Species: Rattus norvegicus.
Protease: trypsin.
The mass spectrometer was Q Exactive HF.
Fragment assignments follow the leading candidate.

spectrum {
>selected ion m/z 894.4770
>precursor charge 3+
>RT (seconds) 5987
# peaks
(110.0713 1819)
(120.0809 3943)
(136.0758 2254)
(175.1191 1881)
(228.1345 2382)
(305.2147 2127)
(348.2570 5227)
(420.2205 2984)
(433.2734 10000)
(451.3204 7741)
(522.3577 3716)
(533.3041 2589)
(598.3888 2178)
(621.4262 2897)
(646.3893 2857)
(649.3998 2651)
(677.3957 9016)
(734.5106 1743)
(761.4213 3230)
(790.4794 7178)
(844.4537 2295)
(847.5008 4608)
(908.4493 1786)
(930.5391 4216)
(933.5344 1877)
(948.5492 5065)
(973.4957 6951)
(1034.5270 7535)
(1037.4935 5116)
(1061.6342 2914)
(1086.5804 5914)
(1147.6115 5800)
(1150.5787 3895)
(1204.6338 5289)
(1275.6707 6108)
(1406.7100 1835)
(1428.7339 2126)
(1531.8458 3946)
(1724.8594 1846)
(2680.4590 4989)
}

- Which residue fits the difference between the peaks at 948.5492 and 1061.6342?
  Measured gap 113.0850 versus residue mass 113.0841: a match to leucine or isoleucine (L/I).

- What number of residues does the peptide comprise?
  It contains 21 residues.

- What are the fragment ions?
  433.2734 is b1, 677.3957 is b3, 790.4794 is b4, 973.4957 is y9-CH4SO, 1086.5804 is y10-CH4SO, 1037.4935 is y9, 948.5492 is b6, 847.5008 is b5, 930.5391 is b6-H2O, 1531.8458 is b11, 120.0809 is Imm-F, 1150.5787 is y10, 761.4213 is y7, 420.2205 is y4, 1061.6342 is b7, 646.3893 is y6, 649.3998 is a3, 533.3041 is y5, 228.1345 is internal NL, 844.4537 is y8-CH4SO, 305.2147 is whole tag, 1428.7339 is y13-CH4SO, 175.1191 is y1, 908.4493 is y8

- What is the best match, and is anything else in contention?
  [TMTpro]-QPFLGTLQDNLIEM[Oxidation]DILSASR (confidence 0.99)